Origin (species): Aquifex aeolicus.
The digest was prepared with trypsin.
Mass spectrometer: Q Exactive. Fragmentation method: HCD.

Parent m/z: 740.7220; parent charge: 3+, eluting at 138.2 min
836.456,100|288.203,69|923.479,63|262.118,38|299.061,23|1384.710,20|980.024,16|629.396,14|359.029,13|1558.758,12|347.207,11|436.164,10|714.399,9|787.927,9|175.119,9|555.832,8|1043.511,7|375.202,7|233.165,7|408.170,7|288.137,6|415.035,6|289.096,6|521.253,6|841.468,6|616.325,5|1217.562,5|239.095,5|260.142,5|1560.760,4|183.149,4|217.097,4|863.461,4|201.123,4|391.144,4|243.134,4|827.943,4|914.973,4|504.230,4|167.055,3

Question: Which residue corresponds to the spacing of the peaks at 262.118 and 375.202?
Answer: The peaks are 113.084 apart, matching leucine or isoleucine (L/I) with residue mass 113.084.

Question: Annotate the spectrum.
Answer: {"175.119": "y1 +R", "288.203": "y2 +L", "629.396": "y5 +LID", "841.468": "y7 +PD", "555.832": "y9++ +RL", "714.399": "y12++ +TTD", "787.927": "y13++ +F", "836.456": "y14++ +P", "923.479": "y15++ +C[+71.0371]", "980.024": "y16++ +I", "262.118": "b3 +GGF", "375.202": "b4 +I", "827.943": "y14-NH3++", "914.973": "y15-NH3++", "347.207": "a4", "260.142": "internal IC[+71.0371]-CO", "288.137": "internal IC[+71.0371]"}

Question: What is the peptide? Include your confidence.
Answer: GGFIC[+71.0371]PFTTDRLPDLIDLR (90%)

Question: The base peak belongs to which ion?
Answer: m/z 836.456 is identified as y14++, representing the last 14 residues (PFTTDRLPDLIDLR), charge 2+.

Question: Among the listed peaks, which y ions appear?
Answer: y1, y2, y5, y7, y9, y12, y13, y14, y15 and y16.